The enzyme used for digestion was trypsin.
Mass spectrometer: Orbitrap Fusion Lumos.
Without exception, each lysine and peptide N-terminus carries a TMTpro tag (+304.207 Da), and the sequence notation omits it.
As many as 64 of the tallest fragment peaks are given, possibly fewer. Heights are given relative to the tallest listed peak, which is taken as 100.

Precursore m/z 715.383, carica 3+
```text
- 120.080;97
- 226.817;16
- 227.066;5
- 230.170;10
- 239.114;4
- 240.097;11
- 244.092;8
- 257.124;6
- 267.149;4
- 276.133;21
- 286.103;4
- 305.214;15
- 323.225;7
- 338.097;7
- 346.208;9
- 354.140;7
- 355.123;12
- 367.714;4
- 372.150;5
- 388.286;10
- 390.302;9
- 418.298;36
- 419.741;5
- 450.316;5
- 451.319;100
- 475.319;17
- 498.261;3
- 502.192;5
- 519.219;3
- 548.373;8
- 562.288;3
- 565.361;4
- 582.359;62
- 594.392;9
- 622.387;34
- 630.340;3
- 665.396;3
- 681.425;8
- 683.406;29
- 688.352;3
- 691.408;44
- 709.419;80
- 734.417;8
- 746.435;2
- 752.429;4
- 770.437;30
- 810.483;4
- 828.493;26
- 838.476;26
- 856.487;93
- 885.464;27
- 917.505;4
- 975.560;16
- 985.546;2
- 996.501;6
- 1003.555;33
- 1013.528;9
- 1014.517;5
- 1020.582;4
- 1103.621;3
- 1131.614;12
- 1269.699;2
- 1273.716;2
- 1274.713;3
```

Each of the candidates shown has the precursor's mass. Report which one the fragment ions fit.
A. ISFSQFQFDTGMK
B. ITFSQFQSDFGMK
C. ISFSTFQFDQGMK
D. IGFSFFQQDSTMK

Result: D, IGFSFFQQDSTMK.

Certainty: 0.99
Identified fragments: 120.080: imm(F), 244.092: int. QD, 257.124: int. QQ, 276.133: int. FQ, 305.214: intact tag, 372.150: int. QQD, 390.302: a1+, 418.298: b1+, 451.319: y1+, 475.319: b2+, 498.261: y6-H2O++, 519.219: int. FQQD, 562.288: y7-H2O++, 582.359: y2+, 594.392: a3+, 622.387: b3+, 665.396: y3-H2O+, 681.425: a4+, 683.406: y3+, 691.408: b4-H2O+, 709.419: b4+, 752.429: y4-H2O+, 770.437: y4+, 828.493: a5+, 838.476: b5-H2O+, 856.487: b5+, 885.464: y5+, 975.560: a6+, 985.546: b6-H2O+, 996.501: y6-NH3+, 1003.555: b6+, 1013.528: y6+, 1103.621: a7+, 1131.614: b7+